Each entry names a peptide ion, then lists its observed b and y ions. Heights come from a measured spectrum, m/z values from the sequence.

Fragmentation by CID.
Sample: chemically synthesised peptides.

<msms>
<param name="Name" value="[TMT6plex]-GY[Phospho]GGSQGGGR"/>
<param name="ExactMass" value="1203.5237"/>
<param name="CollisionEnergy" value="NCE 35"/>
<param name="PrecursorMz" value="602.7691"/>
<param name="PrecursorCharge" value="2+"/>
<peak_mz>175.119 232.140 287.192 289.162 338.162 346.183 459.677 474.242 530.221 561.274 587.243 618.295 644.264 675.317 731.296 859.355 916.376 918.347 973.398 1030.419</peak_mz>
<abundance>23 24 16 30 5 74 2 24 12 83 35 20 62 41 22 98 57 21 35 100</abundance>
<assignment>"y1" "y2" "b1" "y3" "y8²⁺" "y4" "y9²⁺" "y5" "b2" "y6" "b3" "y7" "b4" "y8" "b5" "b6" "b7" "y9" "b8" "b9"</assignment>
</msms>

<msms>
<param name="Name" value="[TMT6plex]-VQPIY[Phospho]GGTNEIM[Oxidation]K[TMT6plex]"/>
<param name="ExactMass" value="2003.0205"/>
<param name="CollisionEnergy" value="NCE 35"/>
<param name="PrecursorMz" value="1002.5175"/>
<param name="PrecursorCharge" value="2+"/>
<peak_mz>329.239 376.276 457.297 523.311 554.350 636.395 667.434 669.304 765.438 774.373 838.402 879.481 910.464 967.485 980.528 1024.507 1037.550 1094.571 1125.554 1239.597 1337.601 1368.640 1450.685 1481.724 1547.738 1628.759 1675.796</peak_mz>
<abundance>32 18 100 11 3 13 17 1 10 4 3 7 16 4 15 5 5 18 2 11 12 19 11 18 71 8 1</abundance>
<assignment>"b1" "y1" "b2" "y2" "b3" "y3" "b4" "y9²⁺" "y4" "y11²⁺" "y12²⁺" "y5" "b5" "b6" "y6" "b7" "y7" "y8" "b8" "b9" "y9" "b10" "y10" "b11" "y11" "b12" "y12"</assignment>
</msms>

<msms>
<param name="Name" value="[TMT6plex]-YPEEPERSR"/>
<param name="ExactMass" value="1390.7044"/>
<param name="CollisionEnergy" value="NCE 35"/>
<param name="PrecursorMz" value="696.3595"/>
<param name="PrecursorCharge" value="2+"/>
<peak_mz>262.151 322.677 387.199 393.234 418.252 490.286 500.246 547.295 565.788 609.304 619.329 644.347 748.371 773.390 902.433 974.467 999.485 1130.568 1217.600</peak_mz>
<abundance>13 2 4 82 26 2 18 3 12 30 100 93 95 32 2 39 69 9 12</abundance>
<assignment>"y2" "y5²⁺" "y6²⁺" "b1" "y3" "b2" "y8²⁺" "y4" "b7²⁺" "b8²⁺" "b3" "y5" "b4" "y6" "y7" "b6" "y8" "b7" "b8"</assignment>
</msms>

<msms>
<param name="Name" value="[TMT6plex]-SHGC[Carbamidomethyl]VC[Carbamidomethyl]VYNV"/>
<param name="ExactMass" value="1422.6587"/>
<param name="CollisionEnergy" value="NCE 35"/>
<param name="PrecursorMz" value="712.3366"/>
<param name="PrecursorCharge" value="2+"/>
<peak_mz>232.129 385.694 395.193 454.261 465.710 515.244 596.776 654.292 671.313 770.382 930.412 970.412 1029.481 1192.544</peak_mz>
<abundance>2 4 4 3 17 38 20 100 3 11 5 1 19 5</abundance>
<assignment>"y2" "b5²⁺" "y3" "b2" "b6²⁺" "b7²⁺" "b8²⁺" "y5" "b4" "b5" "b6" "y8" "b7" "b8"</assignment>
</msms>

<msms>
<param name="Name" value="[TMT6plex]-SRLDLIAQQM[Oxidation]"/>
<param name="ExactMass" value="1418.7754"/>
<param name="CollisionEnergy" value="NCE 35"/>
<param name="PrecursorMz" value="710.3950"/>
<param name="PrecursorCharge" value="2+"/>
<peak_mz>294.112 407.753 422.170 464.295 473.303 493.208 499.813 563.843 586.387 606.292 627.872 719.376 814.498 927.582 998.620 1103.588 1126.678 1254.737</peak_mz>
<abundance>8 3 4 5 3 11 6 29 4 7 100 7 12 42 23 1 28 5</abundance>
<assignment>"y2" "b5²⁺" "y3" "b6²⁺" "b2" "y4" "b7²⁺" "b8²⁺" "b3" "y5" "b9²⁺" "y6" "b5" "b6" "b7" "y9" "b8" "b9"</assignment>
</msms>

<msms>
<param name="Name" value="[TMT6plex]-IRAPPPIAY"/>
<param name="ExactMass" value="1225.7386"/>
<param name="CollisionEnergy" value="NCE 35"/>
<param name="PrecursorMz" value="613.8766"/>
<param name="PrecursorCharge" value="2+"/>
<peak_mz>182.081 253.118 334.226 343.254 382.753 431.279 463.255 487.821 499.355 523.340 560.308 570.393 657.361 667.445 728.398 764.498 884.499 974.635 1045.672</peak_mz>
<abundance>2 4 2 2 22 54 2 69 7 100 8 10 14 2 1 1 3 16 5</abundance>
<assignment>"y1" "y2" "b4²⁺" "b1" "b5²⁺" "b6²⁺" "y4" "b7²⁺" "b2" "b8²⁺" "y5" "b3" "y6" "b4" "y7" "b5" "y8" "b7" "b8"</assignment>
</msms>

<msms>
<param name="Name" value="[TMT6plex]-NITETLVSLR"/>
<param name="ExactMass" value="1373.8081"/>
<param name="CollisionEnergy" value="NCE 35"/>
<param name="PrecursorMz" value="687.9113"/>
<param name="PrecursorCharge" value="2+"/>
<peak_mz>288.203 344.213 375.235 457.297 459.766 474.303 558.345 587.388 788.435 817.478 901.519 918.525 1000.588 1031.609 1087.620 1200.704</peak_mz>
<abundance>4 73 13 53 1 11 34 11 42 26 63 100 66 51 24 7</abundance>
<assignment>"y2" "b1" "y3" "b2" "y8²⁺" "y4" "b3" "y5" "b5" "y7" "b6" "y8" "b7" "y9" "b8" "b9"</assignment>
</msms>

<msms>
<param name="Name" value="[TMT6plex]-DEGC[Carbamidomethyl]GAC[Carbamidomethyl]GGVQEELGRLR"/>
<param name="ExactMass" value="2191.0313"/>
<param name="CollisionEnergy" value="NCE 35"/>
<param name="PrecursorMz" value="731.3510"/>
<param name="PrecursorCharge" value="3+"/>
<peak_mz>251.166 288.203 307.708 345.197 372.230 436.751 444.304 474.240 500.780 501.326 531.261 550.315 578.825 607.336 614.410 687.351 691.292 722.870 743.452 748.313 751.381 819.350 831.396 859.907 872.495 924.428 952.925 979.381 1000.553 1009.467 1036.403 1093.424 1192.492 1213.665 1320.551 1449.594 1578.636</peak_mz>
<abundance>1 4 13 24 14 5 1 14 4 7 8 7 7 11 8 7 20 11 6 26 11 47 8 82 3 100 40 12 18 33 8 31 14 4 3 6 6</abundance>
<assignment>"y4²⁺" "y2" "y5²⁺" "b1" "y6²⁺" "y7²⁺" "y3" "b2" "y8²⁺" "y4" "b3" "y9²⁺" "y10²⁺" "y11²⁺" "y5" "y12²⁺" "b4" "y13²⁺" "y6" "b5" "y14²⁺" "b6" "y15²⁺" "y16²⁺" "y7" "y17²⁺" "b16²⁺" "b7" "y8" "b17²⁺" "b8" "b9" "b10" "y11" "b11" "b12" "b13"</assignment>
</msms>